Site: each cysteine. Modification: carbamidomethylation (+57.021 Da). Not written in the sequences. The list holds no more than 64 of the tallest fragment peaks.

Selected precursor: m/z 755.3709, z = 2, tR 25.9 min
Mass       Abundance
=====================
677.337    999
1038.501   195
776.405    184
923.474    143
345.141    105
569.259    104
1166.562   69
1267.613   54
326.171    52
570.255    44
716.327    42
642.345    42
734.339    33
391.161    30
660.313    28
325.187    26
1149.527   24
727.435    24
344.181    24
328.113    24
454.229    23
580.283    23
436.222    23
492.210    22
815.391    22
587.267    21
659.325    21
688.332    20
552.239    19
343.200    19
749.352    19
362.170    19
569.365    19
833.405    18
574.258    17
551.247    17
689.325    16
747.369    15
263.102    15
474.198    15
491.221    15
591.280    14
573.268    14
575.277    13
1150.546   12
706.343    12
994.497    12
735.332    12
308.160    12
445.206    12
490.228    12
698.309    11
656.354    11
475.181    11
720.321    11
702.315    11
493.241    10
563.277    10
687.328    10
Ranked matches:
  ELTQDFVPSGNFR (confidence 0.99)
Modified residues: none; Chemical formula: C67H100N18O22; Calculated mass: 1508.7260 Da; Share of listed intensity explained: 82%; Bonds covered: 7 of 12; From protein: non-specific serine/threonine protein kinase (MXAN_2315, Q1D9Y8); Residues: 237-249; Stretches of unproven order: E1-L2, S9-R13
Explained peaks:
580.283 → y5
677.337 → y6 +P
776.405 → y7 +V
923.474 → y8 +F
1038.501 → y9 +D
1166.562 → y10 +Q
1267.613 → y11 +T
344.181 → b3 +ELT
587.267 → b5 +QD
734.339 → b6 +F
833.405 → b7 +V
659.325 → y6-H2O
660.313 → y6-NH3
1149.527 → y10-NH3
326.171 → b3-H2O
454.229 → b4-H2O
569.259 → b5-H2O
716.327 → b6-H2O
815.391 → b7-H2O
706.343 → a6
263.102 → internal DF
325.187 → internal LTQ-H2O
343.200 → internal LTQ
345.141 → internal TQD
362.170 → internal DFV
391.161 → internal QDF
490.228 → internal QDFV
492.210 → internal TQDF

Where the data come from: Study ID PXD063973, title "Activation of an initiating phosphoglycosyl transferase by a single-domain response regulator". This sample is of Myxococcus xanthus DK 1622 origin. The sample: strain: DK1622 background; material: cells. Peptides were generated by digestion with trypsin. Spectra were recorded on Orbitrap Exploris 480 using HCD fragmentation.